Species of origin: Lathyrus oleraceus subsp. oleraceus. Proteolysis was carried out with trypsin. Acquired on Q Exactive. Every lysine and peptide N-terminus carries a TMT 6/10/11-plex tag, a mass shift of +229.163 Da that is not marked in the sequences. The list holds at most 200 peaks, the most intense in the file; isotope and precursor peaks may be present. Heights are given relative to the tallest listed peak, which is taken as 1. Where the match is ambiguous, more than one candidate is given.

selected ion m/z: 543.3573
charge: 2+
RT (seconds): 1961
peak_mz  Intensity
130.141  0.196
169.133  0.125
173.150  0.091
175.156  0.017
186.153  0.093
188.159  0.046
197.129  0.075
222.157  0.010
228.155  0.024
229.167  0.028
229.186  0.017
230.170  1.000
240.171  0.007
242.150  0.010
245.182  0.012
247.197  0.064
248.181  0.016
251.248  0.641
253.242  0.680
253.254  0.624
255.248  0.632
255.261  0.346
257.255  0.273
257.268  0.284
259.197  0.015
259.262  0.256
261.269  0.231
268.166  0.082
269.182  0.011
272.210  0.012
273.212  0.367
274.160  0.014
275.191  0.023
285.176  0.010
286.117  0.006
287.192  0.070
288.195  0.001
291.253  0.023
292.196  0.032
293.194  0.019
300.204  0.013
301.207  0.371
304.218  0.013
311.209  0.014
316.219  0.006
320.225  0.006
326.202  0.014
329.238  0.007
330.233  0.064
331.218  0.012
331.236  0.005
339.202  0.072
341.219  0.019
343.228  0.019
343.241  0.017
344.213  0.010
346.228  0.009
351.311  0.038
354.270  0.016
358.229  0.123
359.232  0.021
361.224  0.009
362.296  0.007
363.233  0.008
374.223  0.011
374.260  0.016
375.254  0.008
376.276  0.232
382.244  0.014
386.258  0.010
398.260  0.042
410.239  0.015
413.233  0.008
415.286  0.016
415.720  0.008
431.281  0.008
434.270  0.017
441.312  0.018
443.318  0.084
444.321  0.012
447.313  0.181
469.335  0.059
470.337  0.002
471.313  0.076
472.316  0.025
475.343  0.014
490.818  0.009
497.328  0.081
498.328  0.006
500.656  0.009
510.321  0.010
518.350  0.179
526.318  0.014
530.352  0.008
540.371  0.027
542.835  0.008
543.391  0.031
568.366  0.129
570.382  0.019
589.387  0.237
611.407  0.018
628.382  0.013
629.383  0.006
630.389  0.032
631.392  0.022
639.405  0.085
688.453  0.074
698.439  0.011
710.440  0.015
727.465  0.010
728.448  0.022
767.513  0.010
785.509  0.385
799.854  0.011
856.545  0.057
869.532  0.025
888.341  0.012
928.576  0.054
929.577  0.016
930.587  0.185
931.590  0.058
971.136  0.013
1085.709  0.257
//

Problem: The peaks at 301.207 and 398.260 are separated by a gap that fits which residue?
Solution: It works out to 97.053, which fits proline (P) (residue mass 97.053).

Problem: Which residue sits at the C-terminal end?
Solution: K = lysine.

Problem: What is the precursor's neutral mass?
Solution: 1084.700 Da, calculated as (m/z − 1.00728) × 2.

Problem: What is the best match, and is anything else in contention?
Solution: APVAAAK - 99%

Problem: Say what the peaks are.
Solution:
| m/z | ion |
|---|---|
| 130.141 | reporter ion |
| 230.170 | whole tag |
| 242.150 | int VAA |
| 268.166 | int PVA |
| 273.212 | a1 |
| 301.207 | b1 |
| 339.202 | int PVAA |
| 376.276 | y1 |
| 398.260 | b2 |
| 410.239 | int PVAAA |
| 447.313 | y2 |
| 469.335 | a3 |
| 470.337 | a3 isotope |
| 497.328 | b3 |
| 498.328 | b3 isotope |
| 518.350 | y3 |
| 540.371 | a4 |
| 568.366 | b4 |
| 589.387 | y4 |
| 611.407 | a5 |
| 639.405 | b5 |
| 688.453 | y5 |
| 710.440 | b6 |
| 785.509 | y6 |
| 1085.709 | precursor |

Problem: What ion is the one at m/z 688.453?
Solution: The annotation at m/z 688.453 is y5, which stands for the last 5 residues (VAAAK), charge 1+.